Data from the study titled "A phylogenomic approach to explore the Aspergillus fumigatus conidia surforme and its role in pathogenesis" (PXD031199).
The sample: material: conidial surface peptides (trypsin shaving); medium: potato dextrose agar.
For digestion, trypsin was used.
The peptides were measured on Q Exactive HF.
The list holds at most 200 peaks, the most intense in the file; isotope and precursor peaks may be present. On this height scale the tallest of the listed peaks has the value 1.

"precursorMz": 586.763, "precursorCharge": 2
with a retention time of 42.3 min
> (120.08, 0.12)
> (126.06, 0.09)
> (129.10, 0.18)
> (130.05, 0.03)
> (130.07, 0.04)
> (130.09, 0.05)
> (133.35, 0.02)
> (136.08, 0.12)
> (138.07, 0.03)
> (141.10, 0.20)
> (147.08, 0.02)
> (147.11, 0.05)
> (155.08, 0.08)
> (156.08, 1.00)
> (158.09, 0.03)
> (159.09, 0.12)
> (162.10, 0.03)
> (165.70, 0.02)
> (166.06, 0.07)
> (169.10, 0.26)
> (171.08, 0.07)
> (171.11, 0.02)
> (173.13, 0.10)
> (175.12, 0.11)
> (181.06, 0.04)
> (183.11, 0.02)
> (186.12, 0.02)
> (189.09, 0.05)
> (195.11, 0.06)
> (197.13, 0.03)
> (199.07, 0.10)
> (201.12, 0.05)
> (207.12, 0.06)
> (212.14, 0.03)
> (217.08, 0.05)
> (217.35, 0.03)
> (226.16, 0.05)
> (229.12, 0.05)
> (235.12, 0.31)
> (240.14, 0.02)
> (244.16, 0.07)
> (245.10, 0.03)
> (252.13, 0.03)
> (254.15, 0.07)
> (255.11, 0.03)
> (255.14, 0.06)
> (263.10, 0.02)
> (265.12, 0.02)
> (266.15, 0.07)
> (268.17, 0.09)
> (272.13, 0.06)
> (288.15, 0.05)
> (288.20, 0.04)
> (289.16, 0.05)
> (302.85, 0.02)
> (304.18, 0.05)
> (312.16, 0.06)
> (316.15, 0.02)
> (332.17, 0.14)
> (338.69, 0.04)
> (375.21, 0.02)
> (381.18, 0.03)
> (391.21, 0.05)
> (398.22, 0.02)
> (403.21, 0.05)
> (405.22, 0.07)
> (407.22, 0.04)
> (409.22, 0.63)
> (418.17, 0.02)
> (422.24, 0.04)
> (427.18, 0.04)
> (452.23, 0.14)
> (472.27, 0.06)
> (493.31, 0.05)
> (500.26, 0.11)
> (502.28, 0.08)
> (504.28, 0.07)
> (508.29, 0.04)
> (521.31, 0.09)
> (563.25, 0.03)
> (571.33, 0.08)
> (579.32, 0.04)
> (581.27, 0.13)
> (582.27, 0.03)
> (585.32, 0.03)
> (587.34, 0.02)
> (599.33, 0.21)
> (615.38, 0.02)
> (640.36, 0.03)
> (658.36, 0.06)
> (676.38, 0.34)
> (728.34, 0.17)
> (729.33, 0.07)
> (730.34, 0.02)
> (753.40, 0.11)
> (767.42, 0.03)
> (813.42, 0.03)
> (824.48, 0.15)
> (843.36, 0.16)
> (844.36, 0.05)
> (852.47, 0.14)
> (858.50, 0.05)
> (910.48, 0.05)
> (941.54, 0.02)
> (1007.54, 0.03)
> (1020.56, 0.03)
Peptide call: ESLDFEYNR - 99%
Elemental formula: C51H73N13O19; Explained intensity: 18%; Bonds covered: 7 of 8; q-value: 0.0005; Residues the ladder does not order: E1-S2
Assigned peaks:
| m/z | ion |
|---|---|
| 728.34 | y5 |
| 843.36 | y6 |
| 452.23 | y3 |
| 581.27 | y4 |
| 120.08 | Imm-F |
| 136.08 | Imm-Y |
| 175.12 | y1 |
| 199.07 | b2-H2O |
| 729.33 | y5 iso1 |
| 272.13 | y2-NH3 |
| 844.36 | y6 iso1 |
| 189.09 | a2 |
| 217.08 | b2 |
| 289.16 | y2 |
| 427.18 | b4-H2O |
| 563.25 | y4-H2O |
| 582.27 | y4 iso1 |
| 158.09 | y1-NH3 |